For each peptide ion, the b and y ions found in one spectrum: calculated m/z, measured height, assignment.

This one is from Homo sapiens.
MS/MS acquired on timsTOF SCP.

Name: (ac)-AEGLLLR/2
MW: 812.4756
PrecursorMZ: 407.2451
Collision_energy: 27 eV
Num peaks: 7
288.203 33 y2
300.119 34 b3
401.287 100 y3
413.203 14 b4
514.371 97 y4
526.287 19 b5
700.435 24 y6

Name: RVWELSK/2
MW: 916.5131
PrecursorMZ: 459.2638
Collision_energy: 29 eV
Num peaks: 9
234.145 28 y2
256.177 12 b2
347.229 22 y3
442.256 44 b3
571.299 100 b4
662.351 23 y5
684.383 23 b5
761.419 21 y6
771.415 16 b6

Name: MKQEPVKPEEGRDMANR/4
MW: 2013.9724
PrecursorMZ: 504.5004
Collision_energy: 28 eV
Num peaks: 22
246.123 7 y4^2
289.162 24 y2
360.199 30 y3
388.201 21 b3
410.198 43 y7^2
474.719 20 y8^2
491.239 20 y4
517.244 11 b4
539.241 37 y9^2
587.767 100 y10^2
598.803 24 b10^2
606.266 28 y5
614.297 10 b5
651.815 47 y11^2
701.349 24 y12^2
713.365 23 b6
749.875 20 y13^2
814.396 31 y14^2
841.460 21 b7
878.426 26 y15^2
948.432 11 y8
1174.527 22 y10

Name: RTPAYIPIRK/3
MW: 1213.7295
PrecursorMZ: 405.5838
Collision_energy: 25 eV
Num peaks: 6
416.298 68 y3
426.246 56 b4
513.351 73 y4
589.309 47 b5
702.393 27 b6
789.498 100 y6

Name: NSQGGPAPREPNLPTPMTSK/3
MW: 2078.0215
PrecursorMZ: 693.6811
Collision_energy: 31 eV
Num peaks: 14
330.141 69 b3
444.184 62 b5
497.739 88 b10^2
543.287 58 y10^2
563.286 78 y5
603.286 75 b12^2
659.829 66 b13^2
734.385 100 y13^2
761.386 87 y7
818.430 72 y15^2
875.451 80 y17^2
939.481 45 y18^2
982.997 72 y19^2
1085.566 41 y10

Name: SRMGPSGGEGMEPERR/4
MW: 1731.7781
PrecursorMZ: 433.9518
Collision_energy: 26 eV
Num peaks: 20
279.161 33 y4^2
331.220 27 y2
343.683 54 y5^2
365.669 67 b8^2
375.181 29 b3
409.203 30 y6^2
430.190 33 b9^2
432.202 50 b4
437.714 77 y7^2
502.235 46 y8^2
529.255 30 b5
530.746 31 y9^2
557.315 41 y4
559.256 100 y10^2
602.772 43 y11^2
616.287 32 b6
673.309 27 b7
686.358 34 y5
730.330 34 b8
874.420 9 y7

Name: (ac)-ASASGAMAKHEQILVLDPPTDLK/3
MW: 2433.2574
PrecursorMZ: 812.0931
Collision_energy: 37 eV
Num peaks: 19
272.124 24 b3
335.692 4 y6^2
359.156 87 b4
375.224 60 y3
487.215 35 b6
573.324 27 y5
662.819 100 b13^2
670.377 60 y6
719.361 46 b14^2
768.896 61 b15^2
785.404 20 y7
882.951 32 b17^2
898.488 31 y8
997.556 19 y9
1010.051 47 y18^2
1038.562 57 y19^2
1082.078 22 y20^2
1211.547 27 b12
1480.826 35 y13

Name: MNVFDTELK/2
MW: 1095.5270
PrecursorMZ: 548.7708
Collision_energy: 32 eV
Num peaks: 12
246.091 52 b2
260.197 76 y2
345.159 44 b3
389.239 100 y3
490.287 71 y4
492.228 44 b4
605.314 96 y5
708.302 60 b6
752.383 74 y6
837.345 43 b7
851.451 69 y7
965.494 84 y8

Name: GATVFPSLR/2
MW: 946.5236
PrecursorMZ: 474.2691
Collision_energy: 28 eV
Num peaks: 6
288.203 13 y2
375.235 35 y3
472.288 100 y4
619.356 44 y5
718.425 51 y6
819.472 41 y7